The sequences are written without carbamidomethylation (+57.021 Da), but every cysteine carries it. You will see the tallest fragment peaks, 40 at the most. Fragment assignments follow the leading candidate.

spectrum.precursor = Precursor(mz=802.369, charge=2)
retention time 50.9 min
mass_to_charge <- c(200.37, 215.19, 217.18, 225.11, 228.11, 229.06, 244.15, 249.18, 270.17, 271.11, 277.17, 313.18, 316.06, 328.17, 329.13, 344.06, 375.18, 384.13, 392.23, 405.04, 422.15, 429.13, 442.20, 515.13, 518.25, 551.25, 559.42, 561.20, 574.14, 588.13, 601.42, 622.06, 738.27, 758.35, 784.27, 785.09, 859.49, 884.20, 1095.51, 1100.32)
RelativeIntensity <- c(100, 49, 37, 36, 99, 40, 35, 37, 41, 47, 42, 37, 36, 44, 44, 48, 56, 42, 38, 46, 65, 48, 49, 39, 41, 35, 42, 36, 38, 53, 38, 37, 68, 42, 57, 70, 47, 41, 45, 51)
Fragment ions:
228.11 → b2
375.18 → b3
422.15 → y4
551.25 → y5
884.20 → y8
1100.32 → y10
Matches:
* NIFEDTDFAEGFAK - 0.99
PTMs: none; Elemental formula: C73H102N16O25; Monoisotopic mass: 1602.7202 Da; Matched intensity: 18%; Bonds covered: 6 of 13; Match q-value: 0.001; Taxon: Bacillus subtilis; Neutral mass: 1602.723 Da

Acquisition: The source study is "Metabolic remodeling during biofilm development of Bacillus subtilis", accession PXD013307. Origin (species): Bacillus subtilis subsp. subtilis NCIB 3610 = ATCC 6051 = DSM 10. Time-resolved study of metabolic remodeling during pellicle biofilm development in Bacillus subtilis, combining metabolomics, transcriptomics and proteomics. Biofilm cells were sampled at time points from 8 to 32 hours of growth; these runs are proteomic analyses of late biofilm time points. The protein sample was treated with trypsin for digestion. The data were collected using HCD fragmentation. Fragment tolerance: 0.5 m/z.